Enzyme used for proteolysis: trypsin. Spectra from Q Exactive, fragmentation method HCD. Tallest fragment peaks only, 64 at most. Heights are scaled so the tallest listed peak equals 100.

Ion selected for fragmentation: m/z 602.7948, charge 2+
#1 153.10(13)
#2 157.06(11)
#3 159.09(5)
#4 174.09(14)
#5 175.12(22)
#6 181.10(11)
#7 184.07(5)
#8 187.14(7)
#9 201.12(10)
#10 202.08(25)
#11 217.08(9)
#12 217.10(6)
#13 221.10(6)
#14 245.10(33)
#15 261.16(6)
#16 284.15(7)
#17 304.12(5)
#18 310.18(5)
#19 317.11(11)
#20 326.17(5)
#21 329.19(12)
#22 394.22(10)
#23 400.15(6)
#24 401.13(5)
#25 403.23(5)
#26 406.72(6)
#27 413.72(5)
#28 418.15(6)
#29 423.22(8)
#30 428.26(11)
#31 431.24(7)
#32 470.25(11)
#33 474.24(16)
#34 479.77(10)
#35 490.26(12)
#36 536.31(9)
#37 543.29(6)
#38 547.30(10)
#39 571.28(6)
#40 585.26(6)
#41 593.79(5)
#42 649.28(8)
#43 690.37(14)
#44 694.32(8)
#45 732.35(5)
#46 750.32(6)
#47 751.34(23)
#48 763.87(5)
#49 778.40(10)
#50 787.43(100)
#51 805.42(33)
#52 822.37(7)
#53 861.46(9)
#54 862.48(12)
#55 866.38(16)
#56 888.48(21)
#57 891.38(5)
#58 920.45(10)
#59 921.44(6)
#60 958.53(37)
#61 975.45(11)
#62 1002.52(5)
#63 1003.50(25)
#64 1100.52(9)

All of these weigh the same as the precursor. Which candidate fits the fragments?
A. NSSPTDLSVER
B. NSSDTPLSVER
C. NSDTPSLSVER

NSDTPSLSVER, candidate C. The b and y ion matches total 5 for A, 5 for B and 11 for C.

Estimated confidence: 0.99
Labelled peaks:
174.09 a2+
175.12 y1+
184.07 b2-H2O+
202.08 b2+
304.12 internal SDT
317.11 b3+
394.22 y7++
400.15 b4-H2O+
401.13 b4-NH3+
403.23 y3+
418.15 b4+
490.26 y4+
593.79 parent-H2O++
690.37 y6+
787.43 y7+
888.48 y8+
1003.50 y9+